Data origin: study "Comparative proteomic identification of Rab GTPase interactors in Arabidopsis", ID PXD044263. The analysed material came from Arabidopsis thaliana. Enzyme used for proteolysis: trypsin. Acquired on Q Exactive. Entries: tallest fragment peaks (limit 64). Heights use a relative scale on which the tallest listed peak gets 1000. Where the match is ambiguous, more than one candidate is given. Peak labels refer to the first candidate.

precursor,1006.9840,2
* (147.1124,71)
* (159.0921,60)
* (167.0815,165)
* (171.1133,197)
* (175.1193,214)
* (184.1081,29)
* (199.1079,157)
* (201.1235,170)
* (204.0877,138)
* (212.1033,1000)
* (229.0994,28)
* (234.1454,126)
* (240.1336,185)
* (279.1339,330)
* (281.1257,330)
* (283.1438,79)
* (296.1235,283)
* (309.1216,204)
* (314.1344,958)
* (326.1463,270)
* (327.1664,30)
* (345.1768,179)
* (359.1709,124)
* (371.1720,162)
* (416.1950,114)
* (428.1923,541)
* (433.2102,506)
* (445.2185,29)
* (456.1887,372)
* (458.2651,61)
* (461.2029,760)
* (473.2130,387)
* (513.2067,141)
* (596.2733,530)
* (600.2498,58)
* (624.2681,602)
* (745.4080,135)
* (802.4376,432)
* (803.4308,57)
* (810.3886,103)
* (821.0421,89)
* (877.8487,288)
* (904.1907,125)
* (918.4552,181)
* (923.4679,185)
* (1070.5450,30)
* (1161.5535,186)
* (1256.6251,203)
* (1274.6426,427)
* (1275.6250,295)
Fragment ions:
  184.1081 a3
  212.1033 b3
  279.1339 y2
  296.1235 internal PTD-H2O
  309.1216 b4-NH3
  314.1344 internal PTD
  326.1463 b4
  327.1664 internal SEK-H2O
  345.1768 internal SEK
  359.1709 internal PNF
  416.1950 internal GPNF
  445.2185 a5
  456.1887 b5-NH3
  461.2029 internal PTDF
  473.2130 b5
  513.2067 b6-NH3
  624.2681 y5-H2O
  1161.5535 b12
  1256.6251 b13-H2O
  1274.6426 b13
Candidates, best first:
  GGPNFGSTVSEKIPTDFYP, probability 90%
Error: +0.4 ppm
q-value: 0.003
Source protein: NADH dehydrogenase [ubiquinone] 1 alpha subcomplex subunit 9, mitochondrial (At2g20360, Q9SK66)
Residues: 384-402
Order taken from the database: G1-P3, G6-K12, P14-F17, Y18-P19